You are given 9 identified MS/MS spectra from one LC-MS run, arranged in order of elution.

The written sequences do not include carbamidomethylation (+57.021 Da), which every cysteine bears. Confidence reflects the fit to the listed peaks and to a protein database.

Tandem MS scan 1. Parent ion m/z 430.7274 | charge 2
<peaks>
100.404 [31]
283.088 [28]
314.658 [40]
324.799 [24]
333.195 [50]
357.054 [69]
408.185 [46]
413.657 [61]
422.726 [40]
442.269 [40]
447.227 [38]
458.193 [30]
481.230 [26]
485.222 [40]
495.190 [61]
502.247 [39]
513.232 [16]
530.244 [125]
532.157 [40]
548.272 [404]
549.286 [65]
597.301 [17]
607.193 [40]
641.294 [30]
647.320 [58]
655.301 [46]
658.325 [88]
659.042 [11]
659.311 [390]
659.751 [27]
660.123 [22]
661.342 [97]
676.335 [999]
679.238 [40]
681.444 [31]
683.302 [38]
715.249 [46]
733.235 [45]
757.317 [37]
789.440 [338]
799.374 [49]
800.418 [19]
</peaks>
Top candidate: AIQTNWK, strong, 95%
Molecular formula: C39H61N11O11; Calculated mass: 859.4552 Da; Precursor error: -17.4 ppm; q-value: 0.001; Species: Periconia digitata
Peak annotations: 333.195 -> y2; 447.227 -> y3; 548.272 -> y4; 658.325 -> y5-H2O; 659.311 -> y5-NH3; 676.335 -> y5; 789.440 -> y6

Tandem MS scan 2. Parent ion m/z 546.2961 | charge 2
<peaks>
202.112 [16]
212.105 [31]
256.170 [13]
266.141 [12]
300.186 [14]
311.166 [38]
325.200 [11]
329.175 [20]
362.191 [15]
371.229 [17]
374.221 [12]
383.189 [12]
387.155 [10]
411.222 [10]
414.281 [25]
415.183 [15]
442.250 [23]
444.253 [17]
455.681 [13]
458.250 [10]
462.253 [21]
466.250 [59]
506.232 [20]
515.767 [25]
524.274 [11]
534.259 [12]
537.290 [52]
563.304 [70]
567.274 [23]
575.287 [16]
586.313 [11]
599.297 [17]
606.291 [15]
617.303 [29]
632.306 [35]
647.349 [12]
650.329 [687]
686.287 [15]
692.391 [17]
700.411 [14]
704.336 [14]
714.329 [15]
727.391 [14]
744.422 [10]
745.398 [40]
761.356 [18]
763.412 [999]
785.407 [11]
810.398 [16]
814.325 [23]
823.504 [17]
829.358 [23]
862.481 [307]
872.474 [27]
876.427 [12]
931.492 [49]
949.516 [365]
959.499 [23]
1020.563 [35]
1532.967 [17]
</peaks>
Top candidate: AASVISTSEVK, very strong, 99%
Molecular formula: C46H82N12O18; Calculated mass: 1090.5870 Da; Precursor error: -8.6 ppm; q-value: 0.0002; Species: Periconia digitata
Peak annotations: 212.105 -> b3-H2O; 311.166 -> b4-H2O; 329.175 -> b4; 371.229 -> ASVI internal; 444.253 -> y4-H2O; 462.253 -> y4; 466.250 -> y9-H2O++; 537.290 -> prec-H2O++; 563.304 -> y5; 650.329 -> y6; 745.398 -> y7-H2O; 763.412 -> y7; 862.481 -> y8; 931.492 -> y9-H2O; 949.516 -> y9; 1020.563 -> y10

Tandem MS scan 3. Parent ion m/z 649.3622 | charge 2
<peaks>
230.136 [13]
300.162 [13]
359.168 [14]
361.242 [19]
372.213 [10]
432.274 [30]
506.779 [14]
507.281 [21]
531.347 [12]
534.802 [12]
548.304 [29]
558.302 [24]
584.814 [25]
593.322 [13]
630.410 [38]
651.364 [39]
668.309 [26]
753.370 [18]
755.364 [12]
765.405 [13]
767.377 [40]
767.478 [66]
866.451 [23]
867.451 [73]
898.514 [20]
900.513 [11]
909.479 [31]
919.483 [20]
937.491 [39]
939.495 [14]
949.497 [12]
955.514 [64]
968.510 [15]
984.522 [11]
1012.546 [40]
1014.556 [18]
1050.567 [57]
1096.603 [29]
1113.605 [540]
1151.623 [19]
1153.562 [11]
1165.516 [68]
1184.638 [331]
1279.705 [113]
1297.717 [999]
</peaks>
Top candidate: IATGGMHVVALTK, very strong, 99%
Molecular formula: C57H100N16O16S; Calculated mass: 1296.7224 Da; Precursor error: -9.7 ppm; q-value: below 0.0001; Species: Periconia digitata
Peak annotations: 361.242 -> y3; 432.274 -> y4; 506.779 -> y10++; 531.347 -> y5; 548.304 -> y11-H2O++; 630.410 -> y6; 668.309 -> b7; 767.377 -> b8; 767.478 -> y7; 866.451 -> b9; 898.514 -> y8; 919.483 -> b10-H2O; 937.491 -> b10; 955.514 -> y9; 1012.546 -> y10; 1050.567 -> b11; 1096.603 -> y11-NH3; 1113.605 -> y11; 1151.623 -> b12; 1184.638 -> y12; 1297.717 -> prec

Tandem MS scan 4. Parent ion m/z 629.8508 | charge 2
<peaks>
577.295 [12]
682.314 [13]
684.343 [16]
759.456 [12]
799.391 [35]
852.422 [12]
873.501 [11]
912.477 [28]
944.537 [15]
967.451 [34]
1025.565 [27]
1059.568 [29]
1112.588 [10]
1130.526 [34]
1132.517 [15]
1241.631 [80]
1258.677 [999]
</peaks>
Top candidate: KADANAIDLISK, strong, 90%
Molecular formula: C54H95N15O19; Calculated mass: 1257.6929 Da; Precursor error: -4.6 ppm; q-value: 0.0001; Species: Periconia digitata
Peak annotations: 759.456 -> y7; 799.391 -> b8; 873.501 -> y8; 912.477 -> b9; 944.537 -> y9; 1025.565 -> b10; 1059.568 -> y10; 1112.588 -> b11

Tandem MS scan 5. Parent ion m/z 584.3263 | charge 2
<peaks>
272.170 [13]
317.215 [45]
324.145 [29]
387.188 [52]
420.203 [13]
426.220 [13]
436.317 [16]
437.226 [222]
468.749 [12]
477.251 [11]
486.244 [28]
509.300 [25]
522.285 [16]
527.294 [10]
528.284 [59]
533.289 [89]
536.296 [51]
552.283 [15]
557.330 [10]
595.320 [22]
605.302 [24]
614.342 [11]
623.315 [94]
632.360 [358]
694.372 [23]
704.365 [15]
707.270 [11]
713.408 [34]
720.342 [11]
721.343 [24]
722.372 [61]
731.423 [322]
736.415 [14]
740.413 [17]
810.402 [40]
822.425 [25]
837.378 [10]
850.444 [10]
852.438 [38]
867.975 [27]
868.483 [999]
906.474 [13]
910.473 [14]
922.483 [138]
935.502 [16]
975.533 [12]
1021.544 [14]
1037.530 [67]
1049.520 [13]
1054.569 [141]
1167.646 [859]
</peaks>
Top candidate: LWHVVTDAVK, very strong, 99%
Molecular formula: C55H86N14O14; Calculated mass: 1166.6448 Da; Precursor error: -5.8 ppm; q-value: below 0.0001; Species: Periconia digitata
Peak annotations: 272.170 -> a2; 317.215 -> y3; 324.145 -> WH internal; 387.188 -> VTDA internal; 426.220 -> b7++; 437.226 -> b3; 533.289 -> y5; 536.296 -> b4; 614.342 -> y6-H2O; 632.360 -> y6; 713.408 -> y7-H2O; 731.423 -> y7; 736.415 -> b6; 868.483 -> y8; 922.483 -> b8; 1021.544 -> b9; 1037.530 -> y9-NH3; 1054.569 -> y9; 1167.646 -> prec

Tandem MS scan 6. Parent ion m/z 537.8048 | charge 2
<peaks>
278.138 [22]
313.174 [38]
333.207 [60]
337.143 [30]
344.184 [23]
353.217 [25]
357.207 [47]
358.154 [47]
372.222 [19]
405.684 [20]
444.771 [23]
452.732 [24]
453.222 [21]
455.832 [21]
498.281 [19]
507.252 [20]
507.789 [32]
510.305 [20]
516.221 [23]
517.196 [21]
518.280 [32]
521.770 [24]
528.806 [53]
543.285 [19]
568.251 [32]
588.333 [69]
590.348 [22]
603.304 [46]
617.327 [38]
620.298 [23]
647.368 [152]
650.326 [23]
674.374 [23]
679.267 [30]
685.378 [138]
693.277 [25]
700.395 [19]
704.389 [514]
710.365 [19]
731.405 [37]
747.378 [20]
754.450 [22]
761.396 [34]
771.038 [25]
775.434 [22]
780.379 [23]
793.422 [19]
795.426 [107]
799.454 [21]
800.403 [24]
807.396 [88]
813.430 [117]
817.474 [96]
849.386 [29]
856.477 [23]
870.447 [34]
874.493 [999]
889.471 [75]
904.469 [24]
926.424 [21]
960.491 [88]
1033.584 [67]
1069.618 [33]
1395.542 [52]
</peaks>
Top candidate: SIGLGGGSIVSK, very strong, 99%
Molecular formula: C46H83N13O16; Calculated mass: 1073.6081 Da; Precursor error: -12.1 ppm; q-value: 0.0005; Species: Periconia digitata
Peak annotations: 333.207 -> y3; 344.184 -> y8-NH3++; 353.217 -> b4-H2O; 528.806 -> prec-H2O++; 590.348 -> y6; 647.368 -> y7; 704.389 -> y8; 817.474 -> y9; 856.477 -> y10-H2O; 874.493 -> y10

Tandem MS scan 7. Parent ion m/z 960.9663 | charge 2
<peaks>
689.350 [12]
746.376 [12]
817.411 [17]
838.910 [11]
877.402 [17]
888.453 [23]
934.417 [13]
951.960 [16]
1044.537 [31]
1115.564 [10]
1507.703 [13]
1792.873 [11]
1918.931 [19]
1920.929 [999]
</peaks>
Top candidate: AGPSTYTGAAGVAAGGTDAIGR, strong, 90%
Molecular formula: C80H129N25O30; Calculated mass: 1919.9337 Da; Precursor error: -8.2 ppm; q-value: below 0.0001; Species: Periconia digitata
Peak annotations: 689.350 -> y7; 746.376 -> y8; 817.411 -> y9; 877.402 -> b10; 888.453 -> y10; 934.417 -> b11; 951.960 -> prec-H2O++; 1044.537 -> y12; 1115.564 -> y13; 1792.873 -> y20; 1920.929 -> prec

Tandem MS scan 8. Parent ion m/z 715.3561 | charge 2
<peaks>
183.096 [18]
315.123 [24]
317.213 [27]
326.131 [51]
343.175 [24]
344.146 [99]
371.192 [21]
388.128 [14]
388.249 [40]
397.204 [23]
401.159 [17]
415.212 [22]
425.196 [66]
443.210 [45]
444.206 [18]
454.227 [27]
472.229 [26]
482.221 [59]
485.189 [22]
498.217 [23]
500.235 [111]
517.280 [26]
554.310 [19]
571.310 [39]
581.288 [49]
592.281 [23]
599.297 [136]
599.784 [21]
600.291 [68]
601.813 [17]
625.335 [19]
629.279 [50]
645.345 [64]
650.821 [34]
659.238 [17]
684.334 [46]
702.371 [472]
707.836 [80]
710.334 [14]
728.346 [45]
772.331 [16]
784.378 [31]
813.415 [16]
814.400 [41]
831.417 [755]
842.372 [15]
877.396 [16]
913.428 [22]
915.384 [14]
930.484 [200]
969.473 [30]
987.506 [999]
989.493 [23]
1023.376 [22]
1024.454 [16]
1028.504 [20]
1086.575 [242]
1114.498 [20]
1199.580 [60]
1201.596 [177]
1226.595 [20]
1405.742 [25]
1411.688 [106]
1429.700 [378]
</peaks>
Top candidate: EVDVGVEGGAEALGK, very strong, 99%
Molecular formula: C60H100N16O24; Calculated mass: 1428.7096 Da; Precursor error: -8.4 ppm; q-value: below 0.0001; Species: Periconia digitata
Peak annotations: 317.213 -> y3; 326.131 -> b3-H2O; 343.175 -> y8-NH3++; 344.146 -> b3; 371.192 -> VDVG internal; 388.249 -> y4; 425.196 -> b4-H2O; 443.210 -> b4; 482.221 -> b5-H2O; 500.235 -> b5; 571.310 -> y6-NH3; 581.288 -> b6-H2O; 599.297 -> b6; 645.345 -> y7; 702.371 -> y8; 710.334 -> b7-H2O; 728.346 -> b7; 813.415 -> y9-H2O; 814.400 -> y9-NH3; 831.417 -> y9; 842.372 -> b9; 913.428 -> b10; 930.484 -> y10; 987.506 -> y11; 1024.454 -> b11-H2O; 1086.575 -> y12; 1201.596 -> y13; 1226.595 -> b13

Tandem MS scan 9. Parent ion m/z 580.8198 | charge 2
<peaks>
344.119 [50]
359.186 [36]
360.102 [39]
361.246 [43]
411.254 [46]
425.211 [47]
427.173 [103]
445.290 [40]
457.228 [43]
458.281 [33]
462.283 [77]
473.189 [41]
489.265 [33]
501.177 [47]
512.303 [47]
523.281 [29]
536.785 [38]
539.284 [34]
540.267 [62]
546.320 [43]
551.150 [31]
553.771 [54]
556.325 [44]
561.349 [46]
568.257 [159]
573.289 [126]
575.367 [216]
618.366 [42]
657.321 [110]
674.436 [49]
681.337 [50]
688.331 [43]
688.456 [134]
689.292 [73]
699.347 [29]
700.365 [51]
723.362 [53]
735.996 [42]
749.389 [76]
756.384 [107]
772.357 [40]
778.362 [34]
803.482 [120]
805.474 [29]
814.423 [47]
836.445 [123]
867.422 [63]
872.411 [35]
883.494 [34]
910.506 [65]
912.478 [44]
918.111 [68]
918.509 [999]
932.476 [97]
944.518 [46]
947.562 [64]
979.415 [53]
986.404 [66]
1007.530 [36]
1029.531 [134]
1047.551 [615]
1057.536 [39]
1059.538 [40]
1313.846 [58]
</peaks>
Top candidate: IEDDILITTK, very strong, 99%
Molecular formula: C51H89N11O19; Calculated mass: 1159.6336 Da; Precursor error: -7.4 ppm; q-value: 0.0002; Species: Periconia digitata
Peak annotations: 360.102 -> EDD internal; 457.228 -> DDIL internal; 462.283 -> y4; 473.189 -> b4; 568.257 -> b5-H2O; 575.367 -> y5; 681.337 -> b6-H2O; 688.456 -> y6; 699.347 -> b6; 803.482 -> y7; 918.509 -> y8; 1029.531 -> y9-H2O; 1047.551 -> y9

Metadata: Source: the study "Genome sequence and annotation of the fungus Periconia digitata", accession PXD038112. organism=Periconia digitata. Mycelium ground in liquid nitrogen, sequential Tris/NaCl/urea/guanidine extraction, reduction, alkylation, trypsin digestion, C18 cleanup; nanoUHPLC timsTOF Pro PASEF DDA, Aurora C18 column, 57 min gradient. The sample: strain: Y3 (CNCM I-4278); material: mycelium. Protease for the digest: trypsin. Mass spectrometer used: timsTOF Pro.